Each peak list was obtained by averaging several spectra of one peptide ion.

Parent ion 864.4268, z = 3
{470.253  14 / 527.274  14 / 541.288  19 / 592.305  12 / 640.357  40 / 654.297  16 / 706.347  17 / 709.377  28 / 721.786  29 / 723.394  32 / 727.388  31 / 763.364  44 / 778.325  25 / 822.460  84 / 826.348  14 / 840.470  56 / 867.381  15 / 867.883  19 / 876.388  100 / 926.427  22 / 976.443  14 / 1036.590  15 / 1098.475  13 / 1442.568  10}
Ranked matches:
  LINEAVSIPVIGDGDN[+0.9840]GYGNSMNIK - confident
Modified residues: deamidation on N16 | Share of listed intensity explained: 89% | Cleavages seen: 12 of 24
Fragment assignments: [(876.388, "y17++"), (822.460, "b8-H2O"), (840.470, "b8"), (763.364, "y7"), (640.357, "b6"), (727.388, "b7"), (721.786, "y14++"), (709.377, "b7-H2O"), (778.325, "y15++"), (926.427, "y8"), (867.883, "y17-H2O++ isotope"), (541.288, "b5"), (706.347, "y6"), (1036.590, "b10"), (867.381, "y17-H2O++"), (976.443, "y19++"), (470.253, "b4"), (1098.475, "y10"), (592.305, "y5"), (1442.568, "y14")]

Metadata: The sample was taken from Zea mays. Precursors were fragmented using CID.